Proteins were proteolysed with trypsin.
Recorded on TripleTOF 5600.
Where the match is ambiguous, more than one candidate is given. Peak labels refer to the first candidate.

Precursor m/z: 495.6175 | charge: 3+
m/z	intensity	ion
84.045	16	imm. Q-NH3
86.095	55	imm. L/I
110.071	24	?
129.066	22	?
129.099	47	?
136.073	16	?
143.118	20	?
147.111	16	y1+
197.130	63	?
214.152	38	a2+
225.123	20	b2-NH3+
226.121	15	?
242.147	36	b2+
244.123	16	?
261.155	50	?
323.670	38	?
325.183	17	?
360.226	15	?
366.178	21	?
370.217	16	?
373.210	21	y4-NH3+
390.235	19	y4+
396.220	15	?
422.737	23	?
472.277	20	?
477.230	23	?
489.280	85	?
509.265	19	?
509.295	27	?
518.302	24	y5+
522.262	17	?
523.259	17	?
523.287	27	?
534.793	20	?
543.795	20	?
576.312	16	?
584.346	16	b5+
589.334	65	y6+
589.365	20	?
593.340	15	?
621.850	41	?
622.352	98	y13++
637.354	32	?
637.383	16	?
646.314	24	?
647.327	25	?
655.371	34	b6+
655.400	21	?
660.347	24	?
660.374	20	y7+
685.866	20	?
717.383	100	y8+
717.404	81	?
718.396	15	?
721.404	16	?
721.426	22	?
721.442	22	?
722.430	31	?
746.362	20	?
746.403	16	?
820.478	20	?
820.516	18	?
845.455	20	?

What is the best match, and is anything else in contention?
IQQLTALGAAQATAK
Probability: 0.99
Close rivals: n/a

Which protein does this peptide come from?
Prefoldin subunit 5 (PFDN5, Q99471), residues 139 to 153.

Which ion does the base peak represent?
That's y8+ at m/z 717.383, in other words the last 8 residues (GAAQATAK), charge 1+.

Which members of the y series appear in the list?
y1, y4, y5, y6, y7, y8 and y13.

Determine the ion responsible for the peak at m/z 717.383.
m/z 717.383 is due to y8+, that is, the last 8 residues (GAAQATAK), charge 1+.